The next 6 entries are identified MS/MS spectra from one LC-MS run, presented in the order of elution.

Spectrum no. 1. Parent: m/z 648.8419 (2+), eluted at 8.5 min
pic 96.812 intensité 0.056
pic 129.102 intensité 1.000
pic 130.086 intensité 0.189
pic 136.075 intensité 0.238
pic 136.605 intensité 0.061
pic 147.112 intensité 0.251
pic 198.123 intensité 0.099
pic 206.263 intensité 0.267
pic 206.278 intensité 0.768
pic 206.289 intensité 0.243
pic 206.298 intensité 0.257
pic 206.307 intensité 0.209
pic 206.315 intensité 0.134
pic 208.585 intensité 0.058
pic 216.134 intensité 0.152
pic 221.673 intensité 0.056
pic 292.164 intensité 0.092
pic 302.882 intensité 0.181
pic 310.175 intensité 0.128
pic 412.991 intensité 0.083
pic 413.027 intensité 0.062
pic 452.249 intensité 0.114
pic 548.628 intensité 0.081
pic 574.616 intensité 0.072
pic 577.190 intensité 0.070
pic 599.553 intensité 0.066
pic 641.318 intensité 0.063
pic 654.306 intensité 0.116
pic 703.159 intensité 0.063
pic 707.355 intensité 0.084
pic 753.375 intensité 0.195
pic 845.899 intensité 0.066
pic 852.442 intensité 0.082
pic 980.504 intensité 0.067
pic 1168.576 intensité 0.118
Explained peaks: 147.112 is y1, 310.175 is y2, 452.249 is y4, 654.306 is y6, 753.375 is y7, 852.442 is y8, 980.504 is y9, 1168.576 is y11, 216.134 is b2, 129.102 is y1-H2O, 130.086 is y1-NH3, 292.164 is y2-H2O, 198.123 is b2-H2O, 136.075 is imm Y
Best candidate: KSTQVVSDAAYK
Reliability: very high, 99%
Modified residues: none | Cleavages seen: 9 of 11

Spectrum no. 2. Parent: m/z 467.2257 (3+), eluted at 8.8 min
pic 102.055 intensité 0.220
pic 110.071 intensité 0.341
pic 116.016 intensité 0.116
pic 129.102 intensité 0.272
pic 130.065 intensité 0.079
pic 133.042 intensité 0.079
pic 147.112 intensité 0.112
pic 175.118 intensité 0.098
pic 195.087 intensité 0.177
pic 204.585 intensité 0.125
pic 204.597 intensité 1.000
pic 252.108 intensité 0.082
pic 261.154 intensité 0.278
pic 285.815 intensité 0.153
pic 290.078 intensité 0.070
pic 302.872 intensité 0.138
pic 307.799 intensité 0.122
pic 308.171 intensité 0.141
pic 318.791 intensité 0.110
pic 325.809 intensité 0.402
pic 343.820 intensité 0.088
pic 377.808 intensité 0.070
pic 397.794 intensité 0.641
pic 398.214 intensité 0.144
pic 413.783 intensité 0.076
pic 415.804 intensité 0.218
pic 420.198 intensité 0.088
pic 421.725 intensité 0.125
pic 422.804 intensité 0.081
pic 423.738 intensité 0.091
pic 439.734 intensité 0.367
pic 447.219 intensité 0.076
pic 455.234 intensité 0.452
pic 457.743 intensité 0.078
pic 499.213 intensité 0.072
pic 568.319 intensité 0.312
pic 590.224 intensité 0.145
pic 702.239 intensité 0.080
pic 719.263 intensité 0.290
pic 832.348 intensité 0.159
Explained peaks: 147.112 is y1, 261.154 is y2, 398.214 is y3, 455.234 is y4, 568.319 is y5, 590.224 is b5, 719.263 is b6, 832.348 is b7, 129.102 is y1-H2O, 702.239 is b6-NH3, 308.171 is internal LGH, 102.055 is imm E, 110.071 is imm H, 133.042 is imm C(cam)
Best candidate: KGDEC[Carbamidomethyl]ELLGHNK
Reliability: very high, 99%
Modified residues: carbamidomethylation on C5 | Cleavages seen: 7 of 11

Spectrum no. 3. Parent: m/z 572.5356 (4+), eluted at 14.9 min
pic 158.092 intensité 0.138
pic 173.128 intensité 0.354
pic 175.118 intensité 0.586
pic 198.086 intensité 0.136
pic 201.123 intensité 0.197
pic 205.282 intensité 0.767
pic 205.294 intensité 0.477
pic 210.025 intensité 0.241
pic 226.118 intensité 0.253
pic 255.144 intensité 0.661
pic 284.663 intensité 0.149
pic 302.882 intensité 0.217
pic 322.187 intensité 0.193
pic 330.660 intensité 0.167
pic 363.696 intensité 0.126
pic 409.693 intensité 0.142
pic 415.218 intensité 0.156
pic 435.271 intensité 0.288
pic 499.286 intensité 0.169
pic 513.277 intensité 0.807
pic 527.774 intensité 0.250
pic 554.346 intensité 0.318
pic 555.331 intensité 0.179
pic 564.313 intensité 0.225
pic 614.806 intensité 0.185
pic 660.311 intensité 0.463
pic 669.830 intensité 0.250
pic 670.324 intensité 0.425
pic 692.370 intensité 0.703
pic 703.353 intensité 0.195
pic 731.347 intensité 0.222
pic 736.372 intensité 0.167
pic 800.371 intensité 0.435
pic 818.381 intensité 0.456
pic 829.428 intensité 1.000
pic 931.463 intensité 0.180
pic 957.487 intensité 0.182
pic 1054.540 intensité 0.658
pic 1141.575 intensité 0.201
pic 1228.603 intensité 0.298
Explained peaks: 175.118 is y1, 322.187 is y2, 435.271 is y3, 564.313 is y4, 692.370 is y5, 829.428 is y6, 415.218 is y6++, 957.487 is y7, 1054.540 is y8, 527.774 is y8++, 1141.575 is y9, 1228.603 is y10, 614.806 is y10++, 513.277 is b4, 660.311 is b5, 330.660 is b5++, 731.347 is b6, 818.381 is b7, 409.693 is b7++, 931.463 is b8, 158.092 is y1-NH3, 669.830 is y11-H2O++, 670.324 is y11-NH3++, 800.371 is b7-H2O, 703.353 is a6, 173.128 is internal SL-CO, 201.123 is internal SL, 226.118 is internal PQ
Best candidate: IRENM[Oxidation]ASLQSSPQHQELFR
Reliability: very high, 99%
Modified residues: oxidation on M5 | Cleavages seen: 15 of 18

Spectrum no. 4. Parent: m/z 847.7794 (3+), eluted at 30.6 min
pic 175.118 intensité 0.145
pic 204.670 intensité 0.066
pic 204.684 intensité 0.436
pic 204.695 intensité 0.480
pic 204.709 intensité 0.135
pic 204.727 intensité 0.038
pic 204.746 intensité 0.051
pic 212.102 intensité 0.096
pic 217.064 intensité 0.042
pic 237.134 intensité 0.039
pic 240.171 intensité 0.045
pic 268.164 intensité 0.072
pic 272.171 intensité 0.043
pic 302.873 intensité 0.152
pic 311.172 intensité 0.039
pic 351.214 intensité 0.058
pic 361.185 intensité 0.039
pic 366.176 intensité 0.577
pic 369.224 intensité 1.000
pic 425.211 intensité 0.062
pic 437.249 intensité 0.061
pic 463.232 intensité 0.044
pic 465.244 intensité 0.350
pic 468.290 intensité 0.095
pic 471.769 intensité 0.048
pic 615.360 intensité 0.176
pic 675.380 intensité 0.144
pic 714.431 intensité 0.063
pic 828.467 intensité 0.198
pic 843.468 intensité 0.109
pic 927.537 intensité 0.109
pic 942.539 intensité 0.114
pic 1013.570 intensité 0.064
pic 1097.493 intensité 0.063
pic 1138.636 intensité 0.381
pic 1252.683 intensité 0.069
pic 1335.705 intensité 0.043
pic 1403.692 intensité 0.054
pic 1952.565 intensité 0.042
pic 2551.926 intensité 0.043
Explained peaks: 175.118 is y1, 272.171 is y2, 369.224 is y3, 468.290 is y4, 615.360 is y5, 714.431 is y6, 828.467 is y7, 927.537 is y8, 1138.636 is y10, 1252.683 is y11, 366.176 is b3, 465.244 is b4, 675.380 is b6, 843.468 is b8, 942.539 is b9, 471.769 is b9++, 1013.570 is b10, 1403.692 is b13, 351.214 is y3-H2O, 1335.705 is y12-CH4SO, 437.249 is a4, 212.102 is internal NP, 237.134 is internal HV, 268.164 is internal PAV, 311.172 is internal PNV, 361.185 is internal NVF, 425.211 is internal NPNV
Best candidate: DLHVPIPAVAEM[Oxidation]NPNVNVFVPPR
Reliability: very high, 99%
Modified residues: oxidation on M12 | Cleavages seen: 16 of 22

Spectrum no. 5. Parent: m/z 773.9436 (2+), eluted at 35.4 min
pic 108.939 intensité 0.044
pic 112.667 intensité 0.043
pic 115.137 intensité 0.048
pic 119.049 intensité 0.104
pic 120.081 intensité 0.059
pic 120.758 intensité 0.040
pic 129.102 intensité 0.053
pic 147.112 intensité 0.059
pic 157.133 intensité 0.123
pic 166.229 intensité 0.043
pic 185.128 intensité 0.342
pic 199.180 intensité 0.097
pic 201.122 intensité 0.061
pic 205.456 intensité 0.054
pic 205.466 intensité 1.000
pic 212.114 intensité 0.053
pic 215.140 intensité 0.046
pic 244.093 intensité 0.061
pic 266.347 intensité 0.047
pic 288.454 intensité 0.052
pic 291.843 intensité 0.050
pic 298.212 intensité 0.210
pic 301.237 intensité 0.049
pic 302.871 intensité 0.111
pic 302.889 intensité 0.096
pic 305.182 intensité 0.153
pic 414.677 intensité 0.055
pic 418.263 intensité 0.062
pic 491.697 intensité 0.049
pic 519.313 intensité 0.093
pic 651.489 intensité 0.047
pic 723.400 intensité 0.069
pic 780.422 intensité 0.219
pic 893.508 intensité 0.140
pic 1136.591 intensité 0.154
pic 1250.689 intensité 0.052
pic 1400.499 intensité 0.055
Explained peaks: 147.112 is y1, 305.182 is y3, 418.263 is y4, 519.313 is y5, 723.400 is y7, 780.422 is y8, 893.508 is y9, 1136.591 is y11, 185.128 is b2, 298.212 is b3, 129.102 is y1-H2O, 157.133 is a2, 215.140 is internal TL, 244.093 is internal NE, 120.081 is imm F
Best candidate: ALLLNELGGFTLTGK
Reliability: very high, 99%
Modified residues: none | Cleavages seen: 10 of 14

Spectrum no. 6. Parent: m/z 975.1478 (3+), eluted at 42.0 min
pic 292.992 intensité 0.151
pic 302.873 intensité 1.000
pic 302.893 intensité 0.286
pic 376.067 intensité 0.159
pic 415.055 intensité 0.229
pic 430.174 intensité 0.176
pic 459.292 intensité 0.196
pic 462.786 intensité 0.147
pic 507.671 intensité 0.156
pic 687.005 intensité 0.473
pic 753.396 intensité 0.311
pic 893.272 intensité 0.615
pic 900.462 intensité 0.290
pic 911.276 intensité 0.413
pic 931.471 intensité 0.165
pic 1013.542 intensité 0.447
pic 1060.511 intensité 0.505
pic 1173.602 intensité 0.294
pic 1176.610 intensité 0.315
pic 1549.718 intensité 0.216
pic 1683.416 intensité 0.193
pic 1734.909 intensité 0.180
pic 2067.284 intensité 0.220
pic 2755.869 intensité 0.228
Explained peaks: 459.292 is y4, 931.471 is y8, 1060.511 is y9, 1173.602 is y10, 1549.718 is y13, 430.174 is b4, 753.396 is b7, 900.462 is b8, 1013.542 is b9, 1176.610 is b10
Best candidate: GPQM[Oxidation]PLIFLYVVDTC[Carbamidomethyl]IEDEDLQALK
Reliability: high, 90%
Modified residues: oxidation on M4 and carbamidomethylation on C15 | Cleavages seen: 10 of 24

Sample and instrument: The sample originates from Mus musculus. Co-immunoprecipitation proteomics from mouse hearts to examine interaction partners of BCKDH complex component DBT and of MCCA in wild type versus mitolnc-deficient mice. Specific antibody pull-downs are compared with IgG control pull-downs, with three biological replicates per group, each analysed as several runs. Sample conditions: genotype: wild type; treatment: IgG control pull-down. Peptides were generated by digestion with trypsin. Mass spectrometer Q Exactive, fragmentation HCD.